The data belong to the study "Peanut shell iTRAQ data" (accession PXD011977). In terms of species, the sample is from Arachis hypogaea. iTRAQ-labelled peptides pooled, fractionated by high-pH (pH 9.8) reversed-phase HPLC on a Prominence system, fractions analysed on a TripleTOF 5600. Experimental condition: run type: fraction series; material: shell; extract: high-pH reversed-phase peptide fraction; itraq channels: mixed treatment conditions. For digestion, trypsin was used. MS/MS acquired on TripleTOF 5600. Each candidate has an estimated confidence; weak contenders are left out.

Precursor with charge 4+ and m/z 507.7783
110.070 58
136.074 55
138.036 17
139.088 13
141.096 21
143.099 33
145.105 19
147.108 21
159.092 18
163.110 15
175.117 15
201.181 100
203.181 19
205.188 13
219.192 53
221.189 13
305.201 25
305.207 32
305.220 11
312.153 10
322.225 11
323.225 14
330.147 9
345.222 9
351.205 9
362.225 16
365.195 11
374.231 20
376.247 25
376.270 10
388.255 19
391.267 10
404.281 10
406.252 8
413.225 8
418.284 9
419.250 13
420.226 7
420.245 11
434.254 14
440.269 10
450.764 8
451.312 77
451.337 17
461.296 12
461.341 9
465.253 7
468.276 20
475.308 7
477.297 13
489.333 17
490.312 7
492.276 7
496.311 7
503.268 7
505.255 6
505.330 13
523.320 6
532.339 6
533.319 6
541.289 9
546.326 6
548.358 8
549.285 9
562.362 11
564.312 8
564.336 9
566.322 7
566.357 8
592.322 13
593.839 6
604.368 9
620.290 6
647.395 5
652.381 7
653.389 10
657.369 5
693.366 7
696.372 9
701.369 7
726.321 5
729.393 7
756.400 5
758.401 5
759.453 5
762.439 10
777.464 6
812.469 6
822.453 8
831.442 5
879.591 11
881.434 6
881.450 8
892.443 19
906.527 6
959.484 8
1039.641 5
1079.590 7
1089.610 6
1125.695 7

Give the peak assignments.
ion	m/z
y1	451.312
y4^2	420.226
b1	406.252
b3	592.322
b4	729.393
b4^2	365.195
b5	892.443
b6^2	503.268
b10^2	696.372
a3	564.336
imm(H)	110.070
imm(Y)	136.074
imm(W)	159.092

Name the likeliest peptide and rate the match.
[iTRAQ8plex]-TEGHYIIASDWK[iTRAQ8plex]
Assignment confidence: 0.99

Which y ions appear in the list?
y1 and y4.

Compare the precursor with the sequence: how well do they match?
m/z calculated: 507.7807. Resulting error: -4.8 ppm.

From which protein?
NAD-dependent epimerase/dehydratase domain-containing protein (Ahy_A06g027525, A0A445CNY6), residues 49 to 60.

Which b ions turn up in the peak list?
b1, b3, b4, b5, b6 and b10.